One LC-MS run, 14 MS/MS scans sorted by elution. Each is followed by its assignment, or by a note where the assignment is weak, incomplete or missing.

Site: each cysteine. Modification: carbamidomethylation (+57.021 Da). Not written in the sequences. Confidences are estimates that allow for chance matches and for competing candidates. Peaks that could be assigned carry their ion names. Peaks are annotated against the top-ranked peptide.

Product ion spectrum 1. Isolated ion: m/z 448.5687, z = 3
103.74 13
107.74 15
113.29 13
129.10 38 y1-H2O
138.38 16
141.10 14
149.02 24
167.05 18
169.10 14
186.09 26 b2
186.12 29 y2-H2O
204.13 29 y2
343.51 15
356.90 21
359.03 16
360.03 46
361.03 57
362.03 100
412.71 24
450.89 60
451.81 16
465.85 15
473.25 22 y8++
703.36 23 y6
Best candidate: GQNVNKEEIQGK
Estimated probability: 90%
Precursor neutral mass: 1342.684 Da

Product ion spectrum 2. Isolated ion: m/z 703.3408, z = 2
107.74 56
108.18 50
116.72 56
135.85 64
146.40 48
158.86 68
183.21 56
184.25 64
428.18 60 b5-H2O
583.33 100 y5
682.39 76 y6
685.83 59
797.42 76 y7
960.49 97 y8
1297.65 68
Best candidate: ETGGTYDVAHSIR
Estimated probability: 90%
Precursor neutral mass: 1404.667 Da

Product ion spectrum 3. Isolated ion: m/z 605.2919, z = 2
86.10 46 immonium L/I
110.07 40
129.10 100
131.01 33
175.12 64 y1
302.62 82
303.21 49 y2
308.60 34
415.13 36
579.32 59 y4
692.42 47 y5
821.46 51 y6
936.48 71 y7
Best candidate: GSEDELFEKR
Estimated probability: 99%
Precursor neutral mass: 1208.569 Da

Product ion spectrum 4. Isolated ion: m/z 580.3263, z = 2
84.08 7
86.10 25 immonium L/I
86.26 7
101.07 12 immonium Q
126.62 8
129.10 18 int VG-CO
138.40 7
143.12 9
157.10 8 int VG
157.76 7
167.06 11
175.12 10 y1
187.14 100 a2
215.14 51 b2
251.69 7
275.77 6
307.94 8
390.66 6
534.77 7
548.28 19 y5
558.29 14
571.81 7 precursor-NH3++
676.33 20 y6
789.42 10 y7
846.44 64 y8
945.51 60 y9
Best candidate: TIVGLQTQGSR
Estimated probability: 99%
Precursor neutral mass: 1158.638 Da

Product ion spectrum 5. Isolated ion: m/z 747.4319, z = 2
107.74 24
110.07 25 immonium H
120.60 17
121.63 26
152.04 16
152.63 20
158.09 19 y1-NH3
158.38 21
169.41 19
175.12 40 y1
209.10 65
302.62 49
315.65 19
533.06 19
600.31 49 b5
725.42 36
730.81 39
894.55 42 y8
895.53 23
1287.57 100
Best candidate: TRQVDGSLLVHIR
Estimated probability: 60%
Other possibilities: something else, 40%
Precursor neutral mass: 1492.849 Da

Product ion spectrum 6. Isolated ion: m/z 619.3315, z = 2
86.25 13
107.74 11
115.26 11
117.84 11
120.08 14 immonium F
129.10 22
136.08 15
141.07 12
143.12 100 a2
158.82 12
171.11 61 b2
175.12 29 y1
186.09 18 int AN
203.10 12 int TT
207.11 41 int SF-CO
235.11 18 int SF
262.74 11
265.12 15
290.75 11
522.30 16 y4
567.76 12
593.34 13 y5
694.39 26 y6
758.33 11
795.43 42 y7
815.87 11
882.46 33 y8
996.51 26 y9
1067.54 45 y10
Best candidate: AVANSTTASFIR
Estimated probability: 99%
Precursor neutral mass: 1236.648 Da

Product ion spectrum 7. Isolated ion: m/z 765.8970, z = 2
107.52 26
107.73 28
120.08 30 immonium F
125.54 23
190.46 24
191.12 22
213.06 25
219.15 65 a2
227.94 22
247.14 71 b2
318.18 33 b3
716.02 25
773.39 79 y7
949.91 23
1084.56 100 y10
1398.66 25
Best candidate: FVAEPTLPQQSSAR
Estimated probability: 90%
Precursor neutral mass: 1529.779 Da

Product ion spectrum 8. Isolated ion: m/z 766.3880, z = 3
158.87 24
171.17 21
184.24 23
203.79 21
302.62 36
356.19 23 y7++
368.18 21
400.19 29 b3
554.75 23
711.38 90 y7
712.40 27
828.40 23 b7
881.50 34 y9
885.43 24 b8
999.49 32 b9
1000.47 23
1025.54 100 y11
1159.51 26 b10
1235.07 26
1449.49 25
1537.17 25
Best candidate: YVHLSEVGNCIGSGIGGTHALR
Estimated probability: 90%
Precursor neutral mass: 2296.142 Da

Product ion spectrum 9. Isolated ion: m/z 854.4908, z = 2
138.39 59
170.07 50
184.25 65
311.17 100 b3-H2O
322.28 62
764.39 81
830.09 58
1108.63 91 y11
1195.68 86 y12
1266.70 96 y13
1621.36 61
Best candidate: VTQLASGAQHVLALTAK
Estimated probability: 60%
Other possibilities: something else, 40%
Precursor neutral mass: 1706.967 Da

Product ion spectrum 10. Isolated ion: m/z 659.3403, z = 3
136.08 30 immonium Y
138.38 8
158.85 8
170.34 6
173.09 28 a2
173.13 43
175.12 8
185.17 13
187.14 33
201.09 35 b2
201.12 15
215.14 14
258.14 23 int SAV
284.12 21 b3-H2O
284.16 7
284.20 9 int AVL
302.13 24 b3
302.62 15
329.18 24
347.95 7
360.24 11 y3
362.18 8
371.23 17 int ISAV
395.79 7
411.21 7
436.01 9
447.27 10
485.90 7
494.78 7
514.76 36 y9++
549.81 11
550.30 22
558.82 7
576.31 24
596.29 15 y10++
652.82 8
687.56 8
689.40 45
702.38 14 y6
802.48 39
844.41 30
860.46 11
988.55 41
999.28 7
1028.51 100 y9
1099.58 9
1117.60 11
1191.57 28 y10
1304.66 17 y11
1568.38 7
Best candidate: AETISAVLYPNDNLDRGK
Estimated probability: 90%
Precursor neutral mass: 1974.999 Da
Probably co-isolated: SLQWLLESGRK (2+), giving b2 201.12, b3 329.18, y4 447.27, y5 576.31, y8 988.55

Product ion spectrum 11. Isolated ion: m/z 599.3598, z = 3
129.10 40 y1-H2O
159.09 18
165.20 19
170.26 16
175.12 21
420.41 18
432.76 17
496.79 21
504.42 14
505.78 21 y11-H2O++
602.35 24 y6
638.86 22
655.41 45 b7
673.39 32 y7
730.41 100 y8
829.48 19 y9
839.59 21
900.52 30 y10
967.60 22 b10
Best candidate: TKAAVALLQAVGAGADLVK
Estimated probability: 90%
Precursor neutral mass: 1795.058 Da

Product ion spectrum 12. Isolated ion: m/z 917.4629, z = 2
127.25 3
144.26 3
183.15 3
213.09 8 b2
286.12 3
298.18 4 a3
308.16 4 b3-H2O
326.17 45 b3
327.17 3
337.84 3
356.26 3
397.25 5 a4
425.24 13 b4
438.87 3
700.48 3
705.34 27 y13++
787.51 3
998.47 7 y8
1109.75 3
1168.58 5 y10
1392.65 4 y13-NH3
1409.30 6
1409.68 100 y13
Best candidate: DPIVPGSGLCTNFTISR
Estimated probability: 90%
Precursor neutral mass: 1832.911 Da

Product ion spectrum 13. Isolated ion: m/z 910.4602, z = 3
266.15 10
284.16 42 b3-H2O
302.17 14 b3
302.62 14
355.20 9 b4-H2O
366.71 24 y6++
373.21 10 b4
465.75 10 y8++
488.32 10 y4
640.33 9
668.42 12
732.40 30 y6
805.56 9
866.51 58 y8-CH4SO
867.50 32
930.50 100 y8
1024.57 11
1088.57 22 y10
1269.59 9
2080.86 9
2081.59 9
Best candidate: TSIAPSVLQDSIENGEGTPTPM[+15.9949]LSIR
Estimated probability: 60%
Other possibilities: something else, 40%
Precursor neutral mass: 2728.359 Da

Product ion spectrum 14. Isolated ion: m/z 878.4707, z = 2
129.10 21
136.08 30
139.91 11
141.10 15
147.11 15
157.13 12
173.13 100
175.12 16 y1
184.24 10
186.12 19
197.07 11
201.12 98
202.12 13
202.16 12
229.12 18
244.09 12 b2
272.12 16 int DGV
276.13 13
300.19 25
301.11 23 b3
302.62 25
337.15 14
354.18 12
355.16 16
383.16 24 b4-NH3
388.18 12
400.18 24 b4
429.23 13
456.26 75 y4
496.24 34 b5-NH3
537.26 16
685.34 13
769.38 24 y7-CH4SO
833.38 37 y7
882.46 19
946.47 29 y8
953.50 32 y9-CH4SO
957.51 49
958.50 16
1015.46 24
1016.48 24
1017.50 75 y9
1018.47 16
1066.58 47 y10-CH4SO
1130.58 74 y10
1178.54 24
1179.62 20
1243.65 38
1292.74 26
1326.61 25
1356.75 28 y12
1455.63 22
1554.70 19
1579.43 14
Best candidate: QDGVLLLALTM[+15.9949]EPPSR
Estimated probability: 99%
Precursor neutral mass: 1754.927 Da

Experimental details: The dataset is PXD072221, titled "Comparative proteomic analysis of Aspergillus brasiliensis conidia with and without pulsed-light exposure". Species: Aspergillus brasiliensis CBS 101740. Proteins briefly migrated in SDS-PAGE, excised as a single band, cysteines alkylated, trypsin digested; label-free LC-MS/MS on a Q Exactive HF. Recorded for this sample: strain: CBS 101740; material: conidia; treatment: untreated control; dose: 0 J/cm2. Digest: trypsin. Instrument for these spectra: Q Exactive HF.